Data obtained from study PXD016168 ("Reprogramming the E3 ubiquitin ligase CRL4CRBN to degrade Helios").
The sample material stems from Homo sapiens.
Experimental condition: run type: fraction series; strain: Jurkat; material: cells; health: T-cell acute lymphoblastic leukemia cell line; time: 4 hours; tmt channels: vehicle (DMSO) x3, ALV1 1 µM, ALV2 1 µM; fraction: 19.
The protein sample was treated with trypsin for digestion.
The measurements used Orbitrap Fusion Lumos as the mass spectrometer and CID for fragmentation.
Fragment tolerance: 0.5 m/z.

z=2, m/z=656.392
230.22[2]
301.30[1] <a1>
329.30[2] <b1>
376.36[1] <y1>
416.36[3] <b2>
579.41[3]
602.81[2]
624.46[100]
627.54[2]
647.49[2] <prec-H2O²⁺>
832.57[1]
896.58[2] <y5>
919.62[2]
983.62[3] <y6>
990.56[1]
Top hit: [+229.1629]-VSPM[+15.9949]LYK[+229.1629] - high, 90%
Calculated monoisotopic mass: 1310.7674 Da
Share of listed intensity explained: 12%
Bonds covered: 3 of 6
Protein: Cullin-4A (CUL4A, Q13619)
Organism: Homo sapiens
Measured neutral mass: 1310.769 Da